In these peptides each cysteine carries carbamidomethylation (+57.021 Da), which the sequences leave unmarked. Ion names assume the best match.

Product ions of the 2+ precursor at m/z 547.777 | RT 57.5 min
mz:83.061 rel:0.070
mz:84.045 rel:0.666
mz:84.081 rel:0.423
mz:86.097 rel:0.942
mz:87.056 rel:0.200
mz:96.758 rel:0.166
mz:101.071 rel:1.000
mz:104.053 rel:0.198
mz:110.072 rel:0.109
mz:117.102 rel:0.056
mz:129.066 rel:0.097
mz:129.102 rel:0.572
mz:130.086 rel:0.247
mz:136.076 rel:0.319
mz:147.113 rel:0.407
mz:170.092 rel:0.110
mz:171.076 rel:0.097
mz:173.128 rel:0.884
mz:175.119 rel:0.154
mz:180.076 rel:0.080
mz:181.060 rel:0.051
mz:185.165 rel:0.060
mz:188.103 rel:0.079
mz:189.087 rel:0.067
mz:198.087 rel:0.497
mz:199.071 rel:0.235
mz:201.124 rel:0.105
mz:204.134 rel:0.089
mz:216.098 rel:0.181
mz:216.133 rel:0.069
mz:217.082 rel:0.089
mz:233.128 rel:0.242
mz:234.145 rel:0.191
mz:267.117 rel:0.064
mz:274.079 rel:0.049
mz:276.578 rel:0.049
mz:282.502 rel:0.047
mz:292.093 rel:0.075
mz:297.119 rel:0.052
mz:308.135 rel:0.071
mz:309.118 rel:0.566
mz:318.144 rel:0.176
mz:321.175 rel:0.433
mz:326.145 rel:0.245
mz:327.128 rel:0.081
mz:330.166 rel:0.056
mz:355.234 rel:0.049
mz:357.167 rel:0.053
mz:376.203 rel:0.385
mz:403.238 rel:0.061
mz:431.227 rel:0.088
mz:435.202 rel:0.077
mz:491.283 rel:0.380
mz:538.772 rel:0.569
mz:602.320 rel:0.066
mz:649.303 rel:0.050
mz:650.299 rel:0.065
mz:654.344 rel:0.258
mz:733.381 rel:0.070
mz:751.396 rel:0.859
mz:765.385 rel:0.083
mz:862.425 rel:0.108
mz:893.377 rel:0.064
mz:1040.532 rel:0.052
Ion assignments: Imm-Q-NH3 = 84.045 | Imm-K-NH3 = 84.081 | Imm-L/I = 86.097 | a1 = 101.071 | y1-H2O = 129.102 | y1-NH3 = 130.086 | Imm-Y = 136.076 | y1 = 147.113 | internal LS-CO = 173.128 | a2 = 188.103 | b2-H2O = 198.087 | b2-NH3 = 199.071 | internal LS = 201.124 | b2 = 216.098 | y2-H2O = 216.133 | y2 = 234.145 | internal PYG = 318.144 | y3 = 321.175 | b3-H2O = 326.145 | b3-NH3 = 327.128 | y7²⁺ = 376.203 | y8-H2O²⁺ = 431.227 | y5 = 491.283 | prec-H2O²⁺ = 538.772 | y6 = 654.344 | y7-H2O = 733.381 | y7 = 751.396 | y8-NH3 = 862.425
Peptide: QSQPYGLSSK, almost certain, 99%
Modified residues: none | Calculated monoisotopic mass: 1093.5404 Da | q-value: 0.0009 | Order taken from the database: Q1-S2, G6-L7

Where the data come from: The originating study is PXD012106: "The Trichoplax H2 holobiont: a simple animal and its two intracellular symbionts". The sample derives from Trichoplax sp. H2. Recorded for this sample: material: whole animals. Proteins were proteolysed with trypsin. Which instrument and fragmentation? Q Exactive and HCD.